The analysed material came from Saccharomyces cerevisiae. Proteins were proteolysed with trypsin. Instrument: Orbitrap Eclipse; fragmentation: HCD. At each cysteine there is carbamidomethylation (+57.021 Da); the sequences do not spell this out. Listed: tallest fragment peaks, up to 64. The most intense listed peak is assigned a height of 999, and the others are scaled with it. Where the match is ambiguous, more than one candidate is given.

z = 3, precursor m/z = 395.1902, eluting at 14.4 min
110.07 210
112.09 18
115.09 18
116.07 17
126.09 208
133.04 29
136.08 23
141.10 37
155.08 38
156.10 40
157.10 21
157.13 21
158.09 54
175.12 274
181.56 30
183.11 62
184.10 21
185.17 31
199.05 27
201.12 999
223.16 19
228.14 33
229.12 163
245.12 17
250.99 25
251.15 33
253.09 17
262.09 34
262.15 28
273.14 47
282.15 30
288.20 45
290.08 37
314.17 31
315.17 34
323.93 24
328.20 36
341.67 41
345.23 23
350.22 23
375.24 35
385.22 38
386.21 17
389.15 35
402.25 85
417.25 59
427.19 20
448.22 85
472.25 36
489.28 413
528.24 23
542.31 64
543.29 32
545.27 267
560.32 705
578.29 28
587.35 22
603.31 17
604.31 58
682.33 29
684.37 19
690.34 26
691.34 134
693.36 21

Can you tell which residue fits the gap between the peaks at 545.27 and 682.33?
Spacing 137.06 -> histidine (H), residue mass 137.06.

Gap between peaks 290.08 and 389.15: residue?
gap=99.07; residue=valine (V); residue mass=99.07

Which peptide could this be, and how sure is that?
CEVLHPGSER (prob. 98%)

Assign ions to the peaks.
m/z 175.12: y_1
m/z 448.22: y_4
m/z 545.27: y_5
m/z 273.14: y_5^2+
m/z 682.33: y_6
m/z 341.67: y_6^2+
m/z 290.08: b_2
m/z 389.15: b_3
m/z 158.09: y_1-17
m/z 528.24: y_5-17
m/z 133.04: a_1
m/z 262.09: a_2
m/z 350.22: int. VLH
m/z 110.07: imm(H)
m/z 112.09: imm(R-17)

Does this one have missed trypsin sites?
Missed cleavages: none.

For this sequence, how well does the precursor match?
Calculated m/z 395.1890 implies an error of +3.0 ppm.